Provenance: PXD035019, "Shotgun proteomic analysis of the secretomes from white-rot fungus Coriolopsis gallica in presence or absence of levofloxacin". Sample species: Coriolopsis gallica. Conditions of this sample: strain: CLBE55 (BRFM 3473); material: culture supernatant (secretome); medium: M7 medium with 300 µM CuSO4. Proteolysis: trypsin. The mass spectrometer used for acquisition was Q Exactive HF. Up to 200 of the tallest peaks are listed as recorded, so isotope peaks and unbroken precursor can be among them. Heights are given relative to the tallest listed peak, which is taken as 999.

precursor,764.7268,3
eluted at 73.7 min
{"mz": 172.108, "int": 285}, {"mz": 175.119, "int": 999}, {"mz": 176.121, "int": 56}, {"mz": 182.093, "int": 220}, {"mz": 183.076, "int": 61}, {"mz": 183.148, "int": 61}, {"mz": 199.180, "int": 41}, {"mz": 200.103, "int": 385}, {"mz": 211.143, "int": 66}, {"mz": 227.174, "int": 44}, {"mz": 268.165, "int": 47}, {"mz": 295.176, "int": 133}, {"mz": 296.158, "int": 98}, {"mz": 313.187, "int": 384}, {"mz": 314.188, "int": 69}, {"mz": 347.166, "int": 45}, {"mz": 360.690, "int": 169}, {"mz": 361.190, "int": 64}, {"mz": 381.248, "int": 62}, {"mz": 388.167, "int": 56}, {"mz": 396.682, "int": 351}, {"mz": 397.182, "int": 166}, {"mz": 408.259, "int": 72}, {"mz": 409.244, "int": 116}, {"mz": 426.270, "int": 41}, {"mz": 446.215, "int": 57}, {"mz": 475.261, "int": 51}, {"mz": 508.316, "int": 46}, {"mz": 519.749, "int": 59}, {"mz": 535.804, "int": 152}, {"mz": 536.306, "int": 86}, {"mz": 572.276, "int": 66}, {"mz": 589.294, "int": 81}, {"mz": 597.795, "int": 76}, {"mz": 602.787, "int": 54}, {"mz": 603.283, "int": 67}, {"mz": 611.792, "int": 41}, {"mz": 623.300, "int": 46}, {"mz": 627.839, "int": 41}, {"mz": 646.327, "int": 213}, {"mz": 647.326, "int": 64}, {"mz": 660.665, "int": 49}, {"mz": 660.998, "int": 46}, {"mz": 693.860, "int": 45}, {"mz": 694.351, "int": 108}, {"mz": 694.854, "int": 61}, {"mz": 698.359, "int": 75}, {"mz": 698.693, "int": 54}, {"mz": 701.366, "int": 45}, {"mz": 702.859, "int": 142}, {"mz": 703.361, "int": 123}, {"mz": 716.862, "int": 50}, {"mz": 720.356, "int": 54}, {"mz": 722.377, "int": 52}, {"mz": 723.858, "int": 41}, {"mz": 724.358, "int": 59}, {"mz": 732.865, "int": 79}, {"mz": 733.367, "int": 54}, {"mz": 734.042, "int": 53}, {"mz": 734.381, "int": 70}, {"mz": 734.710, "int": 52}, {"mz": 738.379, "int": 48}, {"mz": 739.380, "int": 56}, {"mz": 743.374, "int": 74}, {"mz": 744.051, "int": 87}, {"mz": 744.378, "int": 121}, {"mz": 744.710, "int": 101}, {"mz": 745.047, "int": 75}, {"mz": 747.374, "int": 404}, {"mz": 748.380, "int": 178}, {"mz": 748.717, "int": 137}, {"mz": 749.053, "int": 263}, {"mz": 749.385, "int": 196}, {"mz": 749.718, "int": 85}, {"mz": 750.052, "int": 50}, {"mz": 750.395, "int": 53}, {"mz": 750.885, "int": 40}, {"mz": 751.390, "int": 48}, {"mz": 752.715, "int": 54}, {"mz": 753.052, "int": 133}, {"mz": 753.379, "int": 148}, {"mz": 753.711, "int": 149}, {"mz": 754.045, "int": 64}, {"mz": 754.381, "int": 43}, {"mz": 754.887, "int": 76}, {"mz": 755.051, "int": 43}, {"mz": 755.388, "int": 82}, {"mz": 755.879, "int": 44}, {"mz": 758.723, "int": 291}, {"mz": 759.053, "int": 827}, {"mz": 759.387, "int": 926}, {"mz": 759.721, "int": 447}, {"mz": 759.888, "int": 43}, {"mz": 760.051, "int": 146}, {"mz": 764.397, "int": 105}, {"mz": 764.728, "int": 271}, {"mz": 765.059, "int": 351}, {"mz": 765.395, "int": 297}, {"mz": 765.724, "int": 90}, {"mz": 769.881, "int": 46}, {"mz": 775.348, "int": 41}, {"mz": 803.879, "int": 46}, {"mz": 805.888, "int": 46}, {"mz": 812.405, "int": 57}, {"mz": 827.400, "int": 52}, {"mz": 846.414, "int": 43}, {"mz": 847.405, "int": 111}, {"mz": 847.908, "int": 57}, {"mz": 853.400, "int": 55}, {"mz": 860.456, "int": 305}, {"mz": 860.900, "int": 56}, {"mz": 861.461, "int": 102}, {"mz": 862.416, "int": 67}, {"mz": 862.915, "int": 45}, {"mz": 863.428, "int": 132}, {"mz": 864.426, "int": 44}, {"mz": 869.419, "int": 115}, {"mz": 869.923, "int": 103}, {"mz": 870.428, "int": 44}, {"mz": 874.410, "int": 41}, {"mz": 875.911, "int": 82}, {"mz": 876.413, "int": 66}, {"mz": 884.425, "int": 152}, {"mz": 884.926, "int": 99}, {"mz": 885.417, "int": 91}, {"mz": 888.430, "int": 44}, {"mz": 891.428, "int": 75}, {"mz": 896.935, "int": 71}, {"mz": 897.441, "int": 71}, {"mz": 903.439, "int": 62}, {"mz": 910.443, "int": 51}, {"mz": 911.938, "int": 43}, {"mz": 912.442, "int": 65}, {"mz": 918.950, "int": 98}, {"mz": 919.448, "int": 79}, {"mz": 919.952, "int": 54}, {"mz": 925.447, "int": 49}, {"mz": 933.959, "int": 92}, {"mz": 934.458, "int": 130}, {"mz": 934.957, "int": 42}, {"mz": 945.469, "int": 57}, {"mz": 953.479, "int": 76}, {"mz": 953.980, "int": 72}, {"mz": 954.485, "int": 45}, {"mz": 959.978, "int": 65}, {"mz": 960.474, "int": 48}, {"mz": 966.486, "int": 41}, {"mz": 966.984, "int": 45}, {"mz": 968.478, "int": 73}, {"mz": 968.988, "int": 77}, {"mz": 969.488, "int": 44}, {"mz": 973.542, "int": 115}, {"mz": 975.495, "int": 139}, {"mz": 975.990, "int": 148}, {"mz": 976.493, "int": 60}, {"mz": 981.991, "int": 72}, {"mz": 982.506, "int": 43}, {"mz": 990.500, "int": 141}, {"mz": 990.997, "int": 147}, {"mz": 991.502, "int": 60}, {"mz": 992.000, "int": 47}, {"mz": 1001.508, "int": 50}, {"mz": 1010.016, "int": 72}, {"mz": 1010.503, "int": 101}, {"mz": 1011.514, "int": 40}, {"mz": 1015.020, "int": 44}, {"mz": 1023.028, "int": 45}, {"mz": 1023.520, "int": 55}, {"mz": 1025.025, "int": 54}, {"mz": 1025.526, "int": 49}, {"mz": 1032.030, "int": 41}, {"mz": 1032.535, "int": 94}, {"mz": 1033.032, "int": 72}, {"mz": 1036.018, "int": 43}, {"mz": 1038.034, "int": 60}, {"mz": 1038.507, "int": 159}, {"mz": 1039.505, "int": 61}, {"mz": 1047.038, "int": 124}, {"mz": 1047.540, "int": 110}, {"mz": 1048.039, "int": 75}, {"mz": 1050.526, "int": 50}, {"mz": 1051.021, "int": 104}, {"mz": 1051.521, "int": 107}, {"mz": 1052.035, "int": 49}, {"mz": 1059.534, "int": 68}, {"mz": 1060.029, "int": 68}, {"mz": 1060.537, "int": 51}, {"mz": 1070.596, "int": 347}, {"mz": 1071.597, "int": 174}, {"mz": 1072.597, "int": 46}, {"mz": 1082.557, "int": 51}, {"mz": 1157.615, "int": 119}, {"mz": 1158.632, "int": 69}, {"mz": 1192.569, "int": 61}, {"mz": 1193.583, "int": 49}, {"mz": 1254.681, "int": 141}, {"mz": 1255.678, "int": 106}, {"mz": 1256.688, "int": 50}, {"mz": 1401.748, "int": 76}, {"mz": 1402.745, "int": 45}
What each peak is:
mz,ion
175.119,y1+ +R
347.166,y3+ +GD
475.261,y4+ +K
646.327,y6+ +GN
747.374,y7+ +T
860.456,y8+ +I
973.542,y9+ +L
1070.596,y10+ +P
535.804,y10++
1254.681,y12+ +PS
627.839,y12++
1401.748,y13+ +F
827.400,y15++ +D[Cation:Ca]V
884.425,y16++ +N
933.959,y17++ +V
990.500,y18++ +L
660.665,y18+++
1047.038,y19++ +I
698.359,y19+++
1082.557,y20++ +A
200.103,b2+ +QA
313.187,b3+ +I
426.270,b4+ +L
891.428,b8+
1059.534,b20++
572.276,y5-NH3+
875.911,y16-NH3++
925.447,y17-NH3++
981.991,y18-NH3++
1038.034,y19-H2O++
182.093,b2-H2O+
183.076,b2-NH3+
295.176,b3-H2O+
296.158,b3-NH3+
408.259,b4-H2O+
409.244,b4-NH3+
508.316,b5-NH3+
1050.526,b20-H2O++
1051.021,b20-NH3++
172.108,a2+
863.428,a8+
758.723,parent-H2O+++
759.053,parent-NH3+++
764.728,parent+++
183.148,PL-CO internal
199.180,IL-CO internal
211.143,PL internal
227.174,IL internal
176.121,y1+ isotope
314.188,b3+ isotope
536.306,y10++ isotope
647.326,y6+ isotope
660.998,y18+++ isotope
698.693,y19+++ isotope
748.380,y7+ isotope
759.387,parent-NH3+++ isotope
759.721,parent-NH3+++ 2nd isotope
760.051,parent-NH3+++ 3rd isotope
765.059,parent+++ isotope
765.395,parent+++ 2nd isotope
765.724,parent+++ 3rd isotope
861.461,y8+ isotope
864.426,a8+ isotope
876.413,y16-NH3++ isotope
884.926,y16++ isotope
885.417,y16++ 2nd isotope
934.458,y17++ isotope
934.957,y17++ 2nd isotope
982.506,y18-NH3++ isotope
990.997,y18++ isotope
991.502,y18++ 2nd isotope
992.000,y18++ 3rd isotope
1047.540,y19++ isotope
1048.039,y19++ 2nd isotope
1051.521,b20-NH3++ isotope
1052.035,b20-NH3++ 2nd isotope
1060.029,b20++ isotope
1060.537,b20++ 2nd isotope
1071.597,y10+ isotope
1072.597,y10+ 2nd isotope
1255.678,y12+ isotope
1256.688,y12+ 2nd isotope
1402.745,y13+ isotope
Interpretation: QAILVNDVFPSPLITGNKGDR and a calcium ion in place of two protons (+37.947 Da), position not fixed by the fragments (90%)
Measured neutral mass: 2291.159 Da